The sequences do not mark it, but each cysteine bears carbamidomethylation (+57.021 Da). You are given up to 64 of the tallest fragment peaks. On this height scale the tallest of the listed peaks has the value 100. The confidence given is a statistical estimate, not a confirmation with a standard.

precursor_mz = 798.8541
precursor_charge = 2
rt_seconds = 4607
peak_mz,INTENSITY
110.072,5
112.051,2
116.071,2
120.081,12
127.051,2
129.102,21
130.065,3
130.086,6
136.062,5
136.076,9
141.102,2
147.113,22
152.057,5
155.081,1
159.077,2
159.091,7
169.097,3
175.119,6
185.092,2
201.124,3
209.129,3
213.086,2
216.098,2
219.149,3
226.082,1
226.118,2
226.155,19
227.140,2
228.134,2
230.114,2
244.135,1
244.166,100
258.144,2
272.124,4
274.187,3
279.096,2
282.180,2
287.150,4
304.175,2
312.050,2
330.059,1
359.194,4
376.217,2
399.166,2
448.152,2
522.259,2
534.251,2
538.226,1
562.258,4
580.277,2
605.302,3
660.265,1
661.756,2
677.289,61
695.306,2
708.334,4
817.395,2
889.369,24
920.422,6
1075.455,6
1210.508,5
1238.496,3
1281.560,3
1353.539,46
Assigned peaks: y1 +K at 147.113, y2 +P at 244.166, y3 +D at 359.194, y4 +Y at 522.259, y5 +W at 708.334, y7 +PD at 920.422, b2 +FR at 304.175, b4 +EE at 562.258, b5 +D at 677.289, b7 +PD at 889.369, b8 +W at 1075.455, b8++ at 538.226, b9 +Y at 1238.496, b10 +D at 1353.539, y1-H2O at 129.102, y1-NH3 at 130.086, y2-H2O at 226.155, y2-NH3 at 227.140, b2-NH3 at 287.150, b5-NH3 at 660.265, DP-CO internal at 185.092, DP internal at 213.086, YD internal at 279.096, PDW internal at 399.166, immonium F at 120.081, immonium Y at 136.076, immonium W at 159.091
Proposed sequence: FREEDPDWYDPK, confident, 99%
Chemical formula: C73H97N17O24; Calculated monoisotopic mass: 1595.6892 Da; Share of listed intensity explained: 80%; Bond coverage: 8 of 11; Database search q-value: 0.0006; Measured neutral mass: 1595.694 Da; Residues whose order the peaks leave open: F1-R2, P6-D7

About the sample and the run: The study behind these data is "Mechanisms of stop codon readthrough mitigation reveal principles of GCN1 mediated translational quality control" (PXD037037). The study's record names Caenorhabditis elegans and Homo sapiens. For digestion, trypsin was used. Instrument used: Q Exactive HF. Fragmentation used: HCD.